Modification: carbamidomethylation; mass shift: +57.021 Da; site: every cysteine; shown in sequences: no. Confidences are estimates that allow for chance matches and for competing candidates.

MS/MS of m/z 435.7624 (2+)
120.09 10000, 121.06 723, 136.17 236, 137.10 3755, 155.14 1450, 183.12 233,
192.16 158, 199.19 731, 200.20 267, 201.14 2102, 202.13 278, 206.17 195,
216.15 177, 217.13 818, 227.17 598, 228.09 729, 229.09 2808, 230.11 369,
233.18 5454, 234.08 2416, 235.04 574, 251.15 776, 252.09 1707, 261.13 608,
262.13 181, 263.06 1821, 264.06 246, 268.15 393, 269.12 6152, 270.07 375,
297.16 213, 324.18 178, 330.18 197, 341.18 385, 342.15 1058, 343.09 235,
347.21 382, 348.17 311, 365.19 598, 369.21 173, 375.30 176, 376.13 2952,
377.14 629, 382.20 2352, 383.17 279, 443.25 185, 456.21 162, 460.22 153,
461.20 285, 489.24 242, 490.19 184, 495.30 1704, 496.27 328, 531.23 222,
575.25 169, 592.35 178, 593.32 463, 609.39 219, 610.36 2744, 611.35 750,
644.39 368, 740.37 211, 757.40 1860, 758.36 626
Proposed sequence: LFDLLNK[+8.0142] - 99%
Chemical formula: C35[13C]6H67N7[15N]2O11
Calculated monoisotopic mass: 869.5102 Da
Mass error: +0.1 ppm
Protein: Kinesin-like protein KIF2C (KIF2C, Q99661)
Position in protein: 409-415
Species: Homo sapiens
Fragment matches: 155.14 is y(1) +K[+8.0142] | 269.12 is y(2) +N | 382.20 is y(3) +L | 495.30 is y(4) +L | 610.36 is y(5) +D | 757.40 is y(6) +F | 261.13 is b(2) +LF | 376.13 is b(3) +D | 489.24 is b(4) +L | 137.10 is y(1)-H2O | 251.15 is y(2)-H2O | 252.09 is y(2)-NH3 | 365.19 is y(3)-NH3 | 593.32 is y(5)-NH3 | 740.37 is y(6)-NH3 | 233.18 is a(2) | 461.20 is a(4) | 120.09 is Imm-F | 377.14 is b(3) isotope | 383.17 is y(3) isotope | 496.27 is y(4) isotope | 611.35 is y(5) isotope | 758.36 is y(6) isotope

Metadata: Organism(s): Homo sapiens. The experiment used Orbitrap Fusion as its mass spectrometer. Low-resolution MS/MS; allow 0.5 m/z on fragment masses.